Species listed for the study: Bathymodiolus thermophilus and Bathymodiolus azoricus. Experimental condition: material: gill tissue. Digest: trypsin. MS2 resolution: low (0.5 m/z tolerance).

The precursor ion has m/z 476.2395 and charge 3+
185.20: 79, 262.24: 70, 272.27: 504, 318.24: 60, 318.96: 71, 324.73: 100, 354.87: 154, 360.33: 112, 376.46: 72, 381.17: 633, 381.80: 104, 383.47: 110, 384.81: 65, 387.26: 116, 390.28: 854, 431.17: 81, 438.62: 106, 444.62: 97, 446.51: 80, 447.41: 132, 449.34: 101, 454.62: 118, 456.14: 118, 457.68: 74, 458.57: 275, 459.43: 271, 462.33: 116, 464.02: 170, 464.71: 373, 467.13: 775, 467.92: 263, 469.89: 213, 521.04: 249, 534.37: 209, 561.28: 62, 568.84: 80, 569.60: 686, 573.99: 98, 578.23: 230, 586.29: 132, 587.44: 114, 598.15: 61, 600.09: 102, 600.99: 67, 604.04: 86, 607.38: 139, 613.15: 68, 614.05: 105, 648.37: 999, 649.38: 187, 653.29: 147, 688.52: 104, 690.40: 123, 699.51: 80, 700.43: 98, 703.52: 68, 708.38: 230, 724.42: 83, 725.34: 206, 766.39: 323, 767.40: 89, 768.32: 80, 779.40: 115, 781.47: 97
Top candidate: HLIENTANFDPR, firm
Monoisotopic mass: 1425.7001 Da | Cleavages seen: 6 of 11 | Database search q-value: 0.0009 | Order not shown by the fragments: H1-N5, P11-R12
Identified fragments:
272.27  y2+
324.73  y5++
354.87  b6++
360.33  y6++
387.26  y3+
390.28  b7++
447.41  b8++
521.04  b9++
534.37  y4+
607.38  b5+
648.37  y5+
649.38  y5+ iso1
690.40  b6-H2O+
708.38  b6+
779.40  b7+